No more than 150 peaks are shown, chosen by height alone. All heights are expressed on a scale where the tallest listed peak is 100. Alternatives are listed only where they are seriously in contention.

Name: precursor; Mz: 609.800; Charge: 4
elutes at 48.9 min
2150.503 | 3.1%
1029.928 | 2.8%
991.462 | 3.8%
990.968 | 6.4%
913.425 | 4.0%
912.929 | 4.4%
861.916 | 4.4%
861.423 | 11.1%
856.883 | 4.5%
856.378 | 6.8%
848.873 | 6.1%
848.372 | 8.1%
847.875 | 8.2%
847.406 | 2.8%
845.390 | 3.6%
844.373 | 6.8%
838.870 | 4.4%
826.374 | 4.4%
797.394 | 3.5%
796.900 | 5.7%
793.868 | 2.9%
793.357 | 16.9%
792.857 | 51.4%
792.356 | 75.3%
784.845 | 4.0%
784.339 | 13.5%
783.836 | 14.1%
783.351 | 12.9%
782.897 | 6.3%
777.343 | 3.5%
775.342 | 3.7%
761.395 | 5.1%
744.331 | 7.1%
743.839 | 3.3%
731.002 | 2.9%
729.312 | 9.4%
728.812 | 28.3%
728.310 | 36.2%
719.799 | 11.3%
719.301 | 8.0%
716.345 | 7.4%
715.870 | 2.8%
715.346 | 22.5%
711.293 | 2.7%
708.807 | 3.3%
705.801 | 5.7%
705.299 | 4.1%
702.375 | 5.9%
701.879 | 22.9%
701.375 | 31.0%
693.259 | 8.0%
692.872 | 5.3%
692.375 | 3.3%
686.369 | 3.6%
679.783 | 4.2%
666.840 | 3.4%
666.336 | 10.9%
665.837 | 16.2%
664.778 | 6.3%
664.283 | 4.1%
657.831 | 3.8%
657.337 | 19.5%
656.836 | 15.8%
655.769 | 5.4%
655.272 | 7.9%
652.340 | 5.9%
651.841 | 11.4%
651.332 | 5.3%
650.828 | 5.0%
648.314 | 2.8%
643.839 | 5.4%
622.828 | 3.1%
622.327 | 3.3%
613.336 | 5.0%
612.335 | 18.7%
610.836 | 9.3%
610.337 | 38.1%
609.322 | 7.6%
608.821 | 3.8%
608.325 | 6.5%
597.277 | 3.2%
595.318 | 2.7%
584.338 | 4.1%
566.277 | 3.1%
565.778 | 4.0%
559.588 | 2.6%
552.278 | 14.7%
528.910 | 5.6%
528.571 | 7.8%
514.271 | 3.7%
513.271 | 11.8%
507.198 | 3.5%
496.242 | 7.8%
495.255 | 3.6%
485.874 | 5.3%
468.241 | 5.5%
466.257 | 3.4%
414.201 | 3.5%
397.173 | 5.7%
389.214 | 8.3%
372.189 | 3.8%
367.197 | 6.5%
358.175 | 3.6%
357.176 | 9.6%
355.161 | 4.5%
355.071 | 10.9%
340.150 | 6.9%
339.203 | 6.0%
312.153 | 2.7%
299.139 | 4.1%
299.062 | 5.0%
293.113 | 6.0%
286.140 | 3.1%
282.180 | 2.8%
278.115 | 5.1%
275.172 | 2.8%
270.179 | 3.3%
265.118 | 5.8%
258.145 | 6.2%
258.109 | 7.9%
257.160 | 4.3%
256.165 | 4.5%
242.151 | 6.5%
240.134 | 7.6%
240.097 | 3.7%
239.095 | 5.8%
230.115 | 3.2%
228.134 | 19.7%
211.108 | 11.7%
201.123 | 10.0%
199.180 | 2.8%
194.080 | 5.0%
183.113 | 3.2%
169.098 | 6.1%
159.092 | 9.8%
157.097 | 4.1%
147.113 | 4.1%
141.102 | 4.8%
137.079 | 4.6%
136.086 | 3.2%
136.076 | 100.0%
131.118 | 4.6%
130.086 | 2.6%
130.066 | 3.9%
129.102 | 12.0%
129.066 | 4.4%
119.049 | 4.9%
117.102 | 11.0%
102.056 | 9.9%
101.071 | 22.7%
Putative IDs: none found

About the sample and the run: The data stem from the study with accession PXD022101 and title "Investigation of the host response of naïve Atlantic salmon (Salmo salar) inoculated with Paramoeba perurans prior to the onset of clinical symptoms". The sample was sourced from Salmo salar. Proteolysis: trypsin. Mass spectrometer Q Exactive, fragmentation HCD.